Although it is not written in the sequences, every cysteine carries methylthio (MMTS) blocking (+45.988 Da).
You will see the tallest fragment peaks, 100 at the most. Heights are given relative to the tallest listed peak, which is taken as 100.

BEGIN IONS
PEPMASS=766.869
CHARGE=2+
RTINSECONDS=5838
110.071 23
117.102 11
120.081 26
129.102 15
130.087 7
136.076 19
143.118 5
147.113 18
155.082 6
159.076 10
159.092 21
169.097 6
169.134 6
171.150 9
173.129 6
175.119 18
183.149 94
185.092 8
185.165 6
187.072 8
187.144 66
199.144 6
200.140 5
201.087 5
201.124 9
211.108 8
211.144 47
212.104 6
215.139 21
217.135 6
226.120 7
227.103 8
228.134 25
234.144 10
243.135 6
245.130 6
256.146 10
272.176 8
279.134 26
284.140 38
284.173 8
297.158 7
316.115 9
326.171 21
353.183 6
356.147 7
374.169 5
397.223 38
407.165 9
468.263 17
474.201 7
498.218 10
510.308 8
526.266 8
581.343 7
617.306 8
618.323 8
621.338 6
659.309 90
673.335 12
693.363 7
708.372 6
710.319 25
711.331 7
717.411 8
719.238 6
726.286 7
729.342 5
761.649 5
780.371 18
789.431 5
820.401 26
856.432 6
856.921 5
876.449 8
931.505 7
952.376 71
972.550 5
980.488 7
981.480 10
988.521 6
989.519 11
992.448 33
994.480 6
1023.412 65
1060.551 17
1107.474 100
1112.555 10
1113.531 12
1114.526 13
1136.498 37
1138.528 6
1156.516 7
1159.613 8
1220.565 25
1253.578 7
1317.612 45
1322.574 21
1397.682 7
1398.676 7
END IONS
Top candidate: IPWIAPECVEDSK 90%
PTMs: only the fixed ones; Explained intensity: 32%; Backbone bonds with an ion: 8 of 12; Protein match: Tyrosine-protein kinase (Jak1, A6JRN2); Residues: 755-767; Protein's organism: Rattus norvegicus; Residues whose order the peaks leave open: P6-E7, C8-D11
Labelled peaks: 129.102 is y1-H2O | 130.087 is y1-NH3 | 147.113 is y1 | 159.092 is immonium W | 183.149 is a2 | 211.144 is b2 | 234.144 is y2 | 397.223 is b3 | 468.263 is internal-PWIA | 510.308 is b4 | 581.343 is b5 | 710.319 is y12²⁺ | 719.238 is internal-PECVED | 726.286 is y6 | 789.431 is b7-H2O | 952.376 is y8 | 1023.412 is y9 | 1136.498 is y10 | 1322.574 is y11

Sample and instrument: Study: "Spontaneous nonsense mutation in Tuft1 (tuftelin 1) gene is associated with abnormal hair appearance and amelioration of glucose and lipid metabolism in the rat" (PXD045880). The sample was sourced from Rattus norvegicus. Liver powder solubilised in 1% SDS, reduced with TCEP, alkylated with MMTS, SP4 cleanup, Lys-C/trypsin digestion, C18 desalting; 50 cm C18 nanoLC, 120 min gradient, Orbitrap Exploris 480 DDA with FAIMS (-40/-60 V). Digest: trypsin. Mass spectrometer Orbitrap Exploris 480, fragmentation HCD.